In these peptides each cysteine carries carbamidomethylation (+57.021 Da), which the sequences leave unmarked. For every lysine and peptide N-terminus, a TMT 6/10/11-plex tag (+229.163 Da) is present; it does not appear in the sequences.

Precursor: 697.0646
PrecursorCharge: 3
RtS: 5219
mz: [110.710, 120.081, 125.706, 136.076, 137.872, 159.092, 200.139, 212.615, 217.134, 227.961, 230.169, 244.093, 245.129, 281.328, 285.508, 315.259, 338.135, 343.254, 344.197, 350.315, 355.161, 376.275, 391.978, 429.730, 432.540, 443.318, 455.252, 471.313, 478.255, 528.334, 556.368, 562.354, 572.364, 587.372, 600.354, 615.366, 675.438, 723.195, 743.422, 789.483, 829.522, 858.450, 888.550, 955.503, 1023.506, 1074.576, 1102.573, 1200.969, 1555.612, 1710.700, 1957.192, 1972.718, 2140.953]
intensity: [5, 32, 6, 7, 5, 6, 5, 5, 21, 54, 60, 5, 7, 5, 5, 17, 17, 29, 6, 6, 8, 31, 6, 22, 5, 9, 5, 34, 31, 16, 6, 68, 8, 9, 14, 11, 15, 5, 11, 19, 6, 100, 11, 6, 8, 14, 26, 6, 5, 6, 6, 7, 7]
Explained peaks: 376.275 -> y1 +K, 562.354 -> y2 +W, 675.438 -> y3 +I, 789.483 -> y4 +N, 888.550 -> y5 +V, 343.254 -> b1 +L, 471.313 -> b2 +Q, 528.334 -> b3 +G, 615.366 -> b4 +S, 743.422 -> b5 +Q, 858.450 -> b6 +D, 955.503 -> b7 +P, 1102.573 -> b8 +F, 315.259 -> a1, 443.318 -> a2, 587.372 -> a4, 1074.576 -> a8, 217.134 -> int PF-CO, 244.093 -> int QD, 245.129 -> int PF, 344.197 -> int PFV, 120.081 -> imm(F), 159.092 -> imm(W), 230.169 -> whole tag
Best hit: LQGSQDPFVVNIWK
Chance of being right: 99%
Formula: C92[13C]8H155N21[15N]2O25; Calculated monoisotopic mass: 2088.1774 Da; Share of listed intensity explained: 67%; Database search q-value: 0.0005; Neutral mass: 2088.172 Da; Peptide ends: one end was not made by the enzyme; Residues the ladder does not order: none

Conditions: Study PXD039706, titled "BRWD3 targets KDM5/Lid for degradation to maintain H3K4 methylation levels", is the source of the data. Sample species: Drosophila melanogaster. Conditions of this sample: material: embryos; time: 18-24 h after egg laying; extract: anti-HA immunoprecipitation; mixed conditions: BRWD3-HA IP and Oregon-R control IP, 3 replicates each. The digest was prepared with trypsin. Instrument: Orbitrap Fusion (fragmentation by HCD).